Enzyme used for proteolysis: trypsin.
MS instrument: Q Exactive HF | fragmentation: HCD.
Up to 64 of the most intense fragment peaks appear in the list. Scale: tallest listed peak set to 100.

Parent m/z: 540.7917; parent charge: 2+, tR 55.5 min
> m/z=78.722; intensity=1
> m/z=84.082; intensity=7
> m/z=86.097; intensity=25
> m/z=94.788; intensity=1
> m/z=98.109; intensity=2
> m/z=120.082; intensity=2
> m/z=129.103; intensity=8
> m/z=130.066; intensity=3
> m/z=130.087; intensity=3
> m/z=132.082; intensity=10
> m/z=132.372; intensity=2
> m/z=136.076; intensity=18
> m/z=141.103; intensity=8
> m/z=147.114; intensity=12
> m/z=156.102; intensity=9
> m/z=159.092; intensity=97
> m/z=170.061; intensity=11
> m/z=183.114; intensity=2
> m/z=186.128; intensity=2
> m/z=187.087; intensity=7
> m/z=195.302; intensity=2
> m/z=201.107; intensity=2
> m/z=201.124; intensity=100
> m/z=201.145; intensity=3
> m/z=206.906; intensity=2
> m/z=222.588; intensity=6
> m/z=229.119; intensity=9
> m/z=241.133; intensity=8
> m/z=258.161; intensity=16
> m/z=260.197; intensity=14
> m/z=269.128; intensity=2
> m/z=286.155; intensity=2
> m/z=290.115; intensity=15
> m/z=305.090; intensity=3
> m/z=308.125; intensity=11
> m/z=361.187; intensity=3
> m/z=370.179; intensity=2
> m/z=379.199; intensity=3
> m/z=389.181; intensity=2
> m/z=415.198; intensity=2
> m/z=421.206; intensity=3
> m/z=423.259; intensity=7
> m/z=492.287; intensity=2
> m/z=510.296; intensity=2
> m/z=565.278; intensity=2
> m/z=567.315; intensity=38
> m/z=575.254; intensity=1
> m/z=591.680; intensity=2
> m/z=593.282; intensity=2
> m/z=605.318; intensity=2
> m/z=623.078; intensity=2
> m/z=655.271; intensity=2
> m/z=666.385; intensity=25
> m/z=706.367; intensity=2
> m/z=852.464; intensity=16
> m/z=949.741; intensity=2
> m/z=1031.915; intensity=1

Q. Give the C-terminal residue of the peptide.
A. Lysine, K.

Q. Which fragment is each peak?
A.
mz,ion
84.082,imm(K-17)
86.097,imm(L/I)
129.103,y1-18
130.087,y1-17
136.076,imm(Y)
147.114,y1
159.092,imm(W)
201.124,a2
229.119,b2
258.161,int(WV-28)
260.197,y2
286.155,int(WV)
290.115,int(GSY-18)
308.125,int(GSY)
415.198,b3
421.206,int(GSYL)
423.259,y3
492.287,y4-18
510.296,y4
567.315,y5
666.385,y6
852.464,y7

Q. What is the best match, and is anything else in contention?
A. DIWVGSYLK, probability 99%

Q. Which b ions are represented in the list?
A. b2 and b3.

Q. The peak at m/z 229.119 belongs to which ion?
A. mz=229.119; ion=b2; description=the first 2 residues (DI), charge 1+

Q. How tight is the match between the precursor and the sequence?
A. The calculated m/z equals 540.7898; accordingly, the error equals +3.4 ppm.

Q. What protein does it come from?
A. 3-phytase (SMACR_02975, A0A8S8ZYR7), residues 344 to 352.